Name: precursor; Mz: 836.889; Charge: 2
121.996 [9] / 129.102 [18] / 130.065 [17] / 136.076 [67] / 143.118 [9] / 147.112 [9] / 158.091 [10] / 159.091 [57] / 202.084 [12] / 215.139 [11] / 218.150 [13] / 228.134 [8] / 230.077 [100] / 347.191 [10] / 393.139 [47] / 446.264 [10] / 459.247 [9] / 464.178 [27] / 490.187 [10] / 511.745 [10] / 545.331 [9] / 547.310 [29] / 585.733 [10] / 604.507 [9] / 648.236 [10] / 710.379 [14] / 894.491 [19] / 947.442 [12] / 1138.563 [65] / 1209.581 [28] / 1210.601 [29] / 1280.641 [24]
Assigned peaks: 147.11 = y1+ | 218.15 = y2+ | 347.19 = y3+ | 446.26 = y4+ | 547.31 = y5+ | 710.38 = y6+ | 894.49 = y8+ | 1138.56 = y10+ | 1209.58 = y11+ | 1280.64 = y12+ | 230.08 = b2+ | 393.14 = b3+ | 464.18 = b4+ | 129.10 = y1-H2O+ | 202.08 = a2+ | 136.08 = immonium Y
Interpretation: (cam)-GDYAADEALYTVEAK (prob. 0.50); alternatively GD(cam)YAADEALYTVEAK (prob. 0.25)

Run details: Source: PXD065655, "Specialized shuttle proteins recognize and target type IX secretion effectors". The biological material was derived from Flavobacterium johnsoniae. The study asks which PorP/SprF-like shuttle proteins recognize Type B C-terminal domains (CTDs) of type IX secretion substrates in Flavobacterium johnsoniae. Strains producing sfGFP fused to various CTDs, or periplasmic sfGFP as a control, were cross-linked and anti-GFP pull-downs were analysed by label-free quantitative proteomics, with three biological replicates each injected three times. Recorded for this sample: strain: CJ1827 (streptomycin-resistant derivative of ATCC 17061); material: cell lysate; medium: Casitone Yeast Extract (CYE); extract: anti-GFP co-immunoprecipitation after DSSO cross-linking. Proteins were proteolysed with trypsin. Acquisition was done on Q Exactive Plus. Peaks come from MaxQuant's processed lists, in which most multiply charged fragments are given as 1+.